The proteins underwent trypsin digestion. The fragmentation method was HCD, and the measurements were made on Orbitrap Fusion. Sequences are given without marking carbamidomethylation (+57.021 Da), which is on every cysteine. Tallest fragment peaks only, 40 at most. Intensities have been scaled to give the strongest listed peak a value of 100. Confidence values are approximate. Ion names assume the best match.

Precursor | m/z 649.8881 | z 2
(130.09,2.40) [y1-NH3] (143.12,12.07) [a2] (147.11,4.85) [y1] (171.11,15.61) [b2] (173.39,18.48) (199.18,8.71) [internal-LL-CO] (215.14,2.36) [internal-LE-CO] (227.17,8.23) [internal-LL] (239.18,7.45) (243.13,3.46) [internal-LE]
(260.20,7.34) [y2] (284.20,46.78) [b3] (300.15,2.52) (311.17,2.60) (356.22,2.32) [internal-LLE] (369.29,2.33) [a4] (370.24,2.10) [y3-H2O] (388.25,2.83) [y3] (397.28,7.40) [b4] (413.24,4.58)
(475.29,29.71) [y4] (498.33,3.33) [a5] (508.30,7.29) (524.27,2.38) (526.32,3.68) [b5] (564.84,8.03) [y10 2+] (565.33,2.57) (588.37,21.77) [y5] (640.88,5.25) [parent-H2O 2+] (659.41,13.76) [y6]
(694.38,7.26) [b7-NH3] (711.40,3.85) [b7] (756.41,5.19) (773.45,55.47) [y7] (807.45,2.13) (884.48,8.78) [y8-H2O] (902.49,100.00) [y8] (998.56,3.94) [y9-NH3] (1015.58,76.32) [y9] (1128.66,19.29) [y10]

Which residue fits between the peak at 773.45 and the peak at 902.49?
Peak-to-peak difference 129.04; matches glutamate (E), residue mass 129.04.

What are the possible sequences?
GLLLENALSQLK [firm]

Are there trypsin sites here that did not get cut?
Zero missed sites.

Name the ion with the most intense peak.
The peak at m/z 902.49 is y8: the last 8 residues (ENALSQLK), charge 1+.